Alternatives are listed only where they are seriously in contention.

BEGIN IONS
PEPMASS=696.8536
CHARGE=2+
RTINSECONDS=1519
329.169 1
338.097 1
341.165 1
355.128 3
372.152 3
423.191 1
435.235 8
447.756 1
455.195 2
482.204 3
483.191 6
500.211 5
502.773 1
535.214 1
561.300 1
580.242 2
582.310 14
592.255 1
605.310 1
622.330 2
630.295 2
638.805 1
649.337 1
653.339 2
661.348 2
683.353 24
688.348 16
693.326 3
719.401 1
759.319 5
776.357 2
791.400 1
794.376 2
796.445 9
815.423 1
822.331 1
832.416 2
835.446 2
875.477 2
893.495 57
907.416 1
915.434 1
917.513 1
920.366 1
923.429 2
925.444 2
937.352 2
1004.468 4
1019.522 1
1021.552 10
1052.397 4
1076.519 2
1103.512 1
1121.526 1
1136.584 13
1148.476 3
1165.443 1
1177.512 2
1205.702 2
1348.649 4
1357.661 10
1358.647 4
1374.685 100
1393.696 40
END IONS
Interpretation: QQDQPLTFYPR (prob. 0.99)
Modified residues: none; Formula: C63H93N17O19; Matched intensity: 45%; Cleavages seen: 8 of 10; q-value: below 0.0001
Assigned peaks:
y3 435.235
y4 582.310
y5 683.353
y6 796.445
y7 893.495
y8 1021.552
y9 1136.584
b3 372.152
b4 500.211
b9 1121.526
y7-H2O 875.477
y8-NH3^2 502.773
b3-NH3 355.128
b4-H2O 482.204
b4-NH3 483.191
b5-NH3 580.242
b6-NH3 693.326
b7-NH3 794.376
b9-H2O 1103.512
precursor-NH3^2 688.348
internal PLTFY 622.330

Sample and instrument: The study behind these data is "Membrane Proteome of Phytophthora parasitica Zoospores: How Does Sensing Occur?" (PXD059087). The origin of the sample is Phytophthora nicotianae. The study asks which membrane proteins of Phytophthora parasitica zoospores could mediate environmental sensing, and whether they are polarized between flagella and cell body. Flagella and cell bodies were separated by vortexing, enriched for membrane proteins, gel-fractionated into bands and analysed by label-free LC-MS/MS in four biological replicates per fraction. Conditions of this sample: material: zoospore flagella membrane fraction; time: zoospore stage; medium: V8 liquid medium, then 2% water agar for 7 days, zoospores released in water; extract: membrane-enriched (Mem-PER), SDS-PAGE gel band in-gel tryptic digest. Enzyme used for proteolysis: trypsin. What were the spectra measured on? timsTOF Pro.